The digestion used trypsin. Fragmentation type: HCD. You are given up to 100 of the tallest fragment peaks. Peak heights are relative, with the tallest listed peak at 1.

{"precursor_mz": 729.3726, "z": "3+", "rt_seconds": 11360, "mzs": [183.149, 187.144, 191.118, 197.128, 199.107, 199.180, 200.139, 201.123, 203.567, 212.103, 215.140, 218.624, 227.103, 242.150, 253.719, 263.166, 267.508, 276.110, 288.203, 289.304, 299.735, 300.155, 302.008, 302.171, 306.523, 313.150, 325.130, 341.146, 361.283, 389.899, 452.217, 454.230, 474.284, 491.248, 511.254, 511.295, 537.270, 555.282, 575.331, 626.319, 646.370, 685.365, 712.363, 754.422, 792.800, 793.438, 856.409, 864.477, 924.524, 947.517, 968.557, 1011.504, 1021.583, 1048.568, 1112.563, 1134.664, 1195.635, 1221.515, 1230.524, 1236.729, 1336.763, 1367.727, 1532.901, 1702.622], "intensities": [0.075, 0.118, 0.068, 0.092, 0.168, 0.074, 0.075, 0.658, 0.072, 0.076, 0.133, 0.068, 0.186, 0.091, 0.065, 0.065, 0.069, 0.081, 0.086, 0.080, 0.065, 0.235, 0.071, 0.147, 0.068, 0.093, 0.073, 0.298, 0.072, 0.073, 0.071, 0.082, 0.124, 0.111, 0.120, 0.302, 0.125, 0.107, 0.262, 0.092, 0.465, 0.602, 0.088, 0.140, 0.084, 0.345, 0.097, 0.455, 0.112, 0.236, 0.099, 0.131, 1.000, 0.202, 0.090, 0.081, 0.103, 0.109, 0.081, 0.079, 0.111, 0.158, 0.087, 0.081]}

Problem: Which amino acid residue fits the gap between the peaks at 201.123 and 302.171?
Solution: Here the gap is 101.048, a match for threonine (T) with its residue mass of 101.048.

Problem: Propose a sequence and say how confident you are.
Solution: SLTPENLTAFTM[Oxidation]AFATWIR
Match confidence: almost certain, 99%
Competing matches: none

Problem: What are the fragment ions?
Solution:
y2	288.203
y3	474.284
y4	575.331
y5	646.370
y6	793.438
y7	864.477
y8	1011.504
y9	1112.563
b2	201.123
b3	302.171
y8-CH4SO	947.517
y10-CH4SO	1195.635
int PEN	341.146
int PENL	454.230
int PENLT	555.282
int PENLTA	626.319

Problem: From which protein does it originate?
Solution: Phosphoglucomutase/phosphomannomutase family protein (CT0260, Q8KFR2), residues 17 to 35.

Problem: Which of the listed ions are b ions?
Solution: b2 and b3.